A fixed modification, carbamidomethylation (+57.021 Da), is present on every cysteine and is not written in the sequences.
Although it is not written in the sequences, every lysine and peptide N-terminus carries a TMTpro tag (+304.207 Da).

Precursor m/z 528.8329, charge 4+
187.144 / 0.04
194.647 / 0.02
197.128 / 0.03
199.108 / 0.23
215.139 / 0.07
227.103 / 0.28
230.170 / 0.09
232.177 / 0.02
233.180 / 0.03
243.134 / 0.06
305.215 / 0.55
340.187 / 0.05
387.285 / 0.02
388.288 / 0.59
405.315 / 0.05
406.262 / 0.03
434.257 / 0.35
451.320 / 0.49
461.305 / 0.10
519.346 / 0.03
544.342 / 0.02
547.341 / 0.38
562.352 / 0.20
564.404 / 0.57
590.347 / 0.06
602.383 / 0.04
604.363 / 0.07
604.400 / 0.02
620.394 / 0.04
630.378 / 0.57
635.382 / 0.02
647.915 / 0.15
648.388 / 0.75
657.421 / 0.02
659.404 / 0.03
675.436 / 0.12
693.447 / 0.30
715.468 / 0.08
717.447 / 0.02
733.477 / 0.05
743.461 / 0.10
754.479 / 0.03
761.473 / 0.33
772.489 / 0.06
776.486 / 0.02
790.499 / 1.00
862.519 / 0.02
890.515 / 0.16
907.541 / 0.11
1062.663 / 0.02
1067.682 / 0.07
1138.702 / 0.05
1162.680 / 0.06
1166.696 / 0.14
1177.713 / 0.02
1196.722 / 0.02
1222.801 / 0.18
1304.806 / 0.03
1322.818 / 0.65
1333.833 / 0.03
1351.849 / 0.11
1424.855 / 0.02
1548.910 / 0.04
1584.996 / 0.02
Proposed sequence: ELTLEKPELK (0.99)
PTMs: only the fixed ones | Precursor mass error: +0.1 ppm | Intensity explained: 80% | Cleavages seen: 9 of 9 | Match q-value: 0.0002 | Protein match: Spectrin beta chain, non-erythrocytic 2 (Sptbn2, Q9QWN8) | Position in protein: 1342-1351 | Species: Rattus norvegicus | Neutral mass: 2111.302 Da
Marked peaks: 187.144 -> internal LT-28 | 197.128 -> internal LT-18 | 199.108 -> internal PE-28 | 215.139 -> internal LT | 227.103 -> internal PE | 243.134 -> internal LE | 305.215 -> tag ion | 340.187 -> internal PEL | 406.262 -> a1 | 434.257 -> b1 | 451.320 -> y1 | 519.346 -> a2 | 544.342 -> internal EK-18 | 547.341 -> b2 | 562.352 -> internal EK | 564.404 -> y2 | 620.394 -> a3 | 630.378 -> b3-18 | 648.388 -> b3 | 659.404 -> internal EKP | 675.436 -> y3-18 | 693.447 -> y3 | 733.477 -> a4 | 743.461 -> b4-18 | 761.473 -> b4 | 772.489 -> y4-18 | 776.486 -> internal TLEK | 790.499 -> y4 | 862.519 -> a5 | 890.515 -> b5 | 1222.801 -> y5 | 1304.806 -> b6-18 | 1322.818 -> b6 | 1333.833 -> y6-18 | 1351.849 -> y6 | 1548.910 -> b8

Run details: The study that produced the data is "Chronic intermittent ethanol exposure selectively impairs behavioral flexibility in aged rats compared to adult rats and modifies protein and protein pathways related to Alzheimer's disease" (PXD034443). The sample originates from Rattus norvegicus. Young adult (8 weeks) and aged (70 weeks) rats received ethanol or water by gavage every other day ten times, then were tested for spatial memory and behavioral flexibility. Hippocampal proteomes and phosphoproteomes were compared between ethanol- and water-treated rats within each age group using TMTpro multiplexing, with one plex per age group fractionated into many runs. Experimental condition: material: hippocampus; time: young adult (8 weeks old at start); tmt mix: ethanol gavage and water gavage rats; fraction: 6. The protein sample was treated with trypsin for digestion. Spectrometer: Q Exactive HF.